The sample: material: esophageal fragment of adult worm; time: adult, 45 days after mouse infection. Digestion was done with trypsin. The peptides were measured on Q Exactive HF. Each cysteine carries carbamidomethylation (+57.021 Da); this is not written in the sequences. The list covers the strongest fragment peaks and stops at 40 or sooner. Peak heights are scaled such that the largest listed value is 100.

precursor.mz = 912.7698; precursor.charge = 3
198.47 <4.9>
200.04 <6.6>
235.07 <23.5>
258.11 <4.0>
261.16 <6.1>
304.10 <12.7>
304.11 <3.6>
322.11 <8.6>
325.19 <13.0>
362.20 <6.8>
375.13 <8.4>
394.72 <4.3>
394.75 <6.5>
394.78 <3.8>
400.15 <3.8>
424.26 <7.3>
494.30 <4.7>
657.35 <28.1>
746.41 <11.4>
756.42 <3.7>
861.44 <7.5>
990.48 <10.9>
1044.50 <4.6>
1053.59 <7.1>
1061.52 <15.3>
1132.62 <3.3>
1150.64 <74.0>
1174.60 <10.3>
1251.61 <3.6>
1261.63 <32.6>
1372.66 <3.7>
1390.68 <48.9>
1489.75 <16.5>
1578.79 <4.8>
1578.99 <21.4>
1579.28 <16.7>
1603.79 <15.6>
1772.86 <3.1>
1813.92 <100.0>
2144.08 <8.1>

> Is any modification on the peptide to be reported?
Yep: oxidation on M2.

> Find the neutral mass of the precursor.
Neutral mass: 2735.288 Da; formula: (m/z − 1.00728) × 3.

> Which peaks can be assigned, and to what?
m/z 1813.92: y16
m/z 1390.68: y12
m/z 1261.63: y11
m/z 235.07: b2
m/z 1489.75: y13
m/z 1603.79: y14
m/z 1061.52: y9
m/z 325.19: int. PIN
m/z 304.10: b3-H2O
m/z 746.41: y6
m/z 990.48: y8
m/z 1174.60: y10
m/z 322.11: b3
m/z 375.13: b4-H2O
m/z 861.44: y7
m/z 424.26: int. PINV
m/z 362.20: y3
m/z 261.16: y2
m/z 1044.50: y9-NH3
m/z 258.11: b3-CH4SO
m/z 1372.66: y12-H2O
m/z 1251.61: y23 2+
m/z 304.11: int. SSE

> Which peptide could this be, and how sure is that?
SM[+15.9949]SANSSELPINVESLAEDRDLTNK
Confidence: almost certain, 99%

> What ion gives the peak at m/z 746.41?
Peak at m/z 746.41, assigned y6: the last 6 residues (RDLTNK), charge 1+.

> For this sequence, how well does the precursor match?
Against the calculated m/z of 912.7713, the error is -1.6 ppm.